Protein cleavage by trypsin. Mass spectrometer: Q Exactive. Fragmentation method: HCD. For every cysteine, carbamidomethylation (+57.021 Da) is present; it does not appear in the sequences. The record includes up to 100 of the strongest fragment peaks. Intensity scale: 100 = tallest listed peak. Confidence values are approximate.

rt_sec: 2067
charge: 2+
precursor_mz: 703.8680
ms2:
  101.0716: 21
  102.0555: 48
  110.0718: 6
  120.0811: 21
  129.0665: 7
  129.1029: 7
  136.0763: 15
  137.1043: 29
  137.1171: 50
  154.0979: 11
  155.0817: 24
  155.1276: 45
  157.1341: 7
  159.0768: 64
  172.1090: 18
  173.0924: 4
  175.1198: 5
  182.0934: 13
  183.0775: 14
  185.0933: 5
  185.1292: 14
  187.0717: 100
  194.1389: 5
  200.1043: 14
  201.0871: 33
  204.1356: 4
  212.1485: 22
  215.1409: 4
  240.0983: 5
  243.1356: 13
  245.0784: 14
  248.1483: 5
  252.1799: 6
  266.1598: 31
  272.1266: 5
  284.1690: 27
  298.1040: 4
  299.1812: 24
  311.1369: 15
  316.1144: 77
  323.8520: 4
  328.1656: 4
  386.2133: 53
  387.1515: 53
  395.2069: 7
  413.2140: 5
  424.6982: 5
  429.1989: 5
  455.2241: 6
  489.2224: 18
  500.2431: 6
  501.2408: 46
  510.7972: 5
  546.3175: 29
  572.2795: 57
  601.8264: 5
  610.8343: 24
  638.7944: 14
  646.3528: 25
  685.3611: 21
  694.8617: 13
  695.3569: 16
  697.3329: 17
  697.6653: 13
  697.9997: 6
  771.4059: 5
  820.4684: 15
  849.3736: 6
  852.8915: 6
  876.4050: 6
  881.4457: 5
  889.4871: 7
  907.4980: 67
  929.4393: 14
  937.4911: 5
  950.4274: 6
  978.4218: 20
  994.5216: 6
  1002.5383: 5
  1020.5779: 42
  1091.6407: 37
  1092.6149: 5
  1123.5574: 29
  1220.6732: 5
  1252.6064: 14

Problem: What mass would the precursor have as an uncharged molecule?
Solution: The calculation (m/z − 1.00728) × 2 returns 1405.721 Da.

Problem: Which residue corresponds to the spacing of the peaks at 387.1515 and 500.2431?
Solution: With a residue mass of 113.0841, leucine or isoleucine (L/I) matches the gap of 113.0916.

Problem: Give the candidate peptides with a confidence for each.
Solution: DAEALSQR[Label:13C(6)15N(4)]LEEK[Label:13C(6)15N(2)]
Chance of being right: 0.99

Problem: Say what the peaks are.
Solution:
101.07 immonium Q
102.06 immonium E
137.12 y1-18
155.13 y1
157.13 internal AL-28
159.08 a2
173.09 internal AE-28
183.08 internal AE-18
185.13 internal AL
187.07 b2
201.09 internal AE
215.14 internal LE-28
243.14 internal LE
266.16 y2-18
272.13 internal AEA
284.17 y2
298.10 b3-18
316.11 b3
387.15 b4
395.21 y3-18
413.21 y3
500.24 b5
510.80 y8(2+)
546.32 y9(2+)
601.83 y10-18(2+)
610.83 y10(2+)
646.35 y11(2+)
694.86 prec-18(2+)
695.36 prec-17(2+)
820.47 y6
881.45 b8
889.49 y7-18
907.50 y7
994.52 b9
1020.58 y8
1123.56 b10
1220.67 y10
1252.61 b11

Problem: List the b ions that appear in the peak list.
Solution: b2, b3, b4, b5, b8, b9, b10 and b11.

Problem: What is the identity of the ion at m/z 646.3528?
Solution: Assignment for m/z 646.3528: y11(2+), i.e. the last 11 residues (AEALSQRLEEK), charge 2+.

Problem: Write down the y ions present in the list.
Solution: y1, y2, y3, y6, y7, y8, y9, y10 and y11.

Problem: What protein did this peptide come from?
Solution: Myosin-10 (MYH10, P35580, Homo sapiens), residues 1400 to 1411.